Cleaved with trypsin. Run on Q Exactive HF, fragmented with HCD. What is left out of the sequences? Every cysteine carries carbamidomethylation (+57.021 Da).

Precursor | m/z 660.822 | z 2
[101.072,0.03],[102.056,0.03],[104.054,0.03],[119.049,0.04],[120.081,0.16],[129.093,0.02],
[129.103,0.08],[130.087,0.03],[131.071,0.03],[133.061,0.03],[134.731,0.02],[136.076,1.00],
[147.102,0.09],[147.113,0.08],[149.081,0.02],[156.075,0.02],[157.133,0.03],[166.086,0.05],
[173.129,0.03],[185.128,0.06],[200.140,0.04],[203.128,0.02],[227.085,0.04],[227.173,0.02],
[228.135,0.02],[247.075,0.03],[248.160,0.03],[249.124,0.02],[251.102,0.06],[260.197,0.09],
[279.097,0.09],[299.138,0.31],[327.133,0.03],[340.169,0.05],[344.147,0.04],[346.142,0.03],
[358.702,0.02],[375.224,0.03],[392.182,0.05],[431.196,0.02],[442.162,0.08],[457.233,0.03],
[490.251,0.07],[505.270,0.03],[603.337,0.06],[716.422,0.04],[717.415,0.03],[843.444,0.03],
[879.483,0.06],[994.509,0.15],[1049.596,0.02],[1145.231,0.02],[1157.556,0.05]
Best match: YYDYLIDDLK
Confidence in the match: 99%
Calculated monoisotopic mass: 1319.6285 Da | Intensity explained: 67% | Backbone bonds with an ion: 8 of 9 | Observed mass: 1319.629 Da | Stretches of unproven order: none
Ion assignments:
ion	m/z
y1-H2O	129.103
y1-NH3	130.087
Y immonium	136.076
y1	147.113
internal YD-CO	251.102
y2	260.197
internal YD	279.097
a2	299.138
b2	327.133
internal IDD	344.147
y3	375.224
internal DYL	392.182
b3	442.162
internal LIDD	457.233
y4	490.251
internal DYLI	505.270
y5	603.337
y6	716.422
y7	879.483
y8	994.509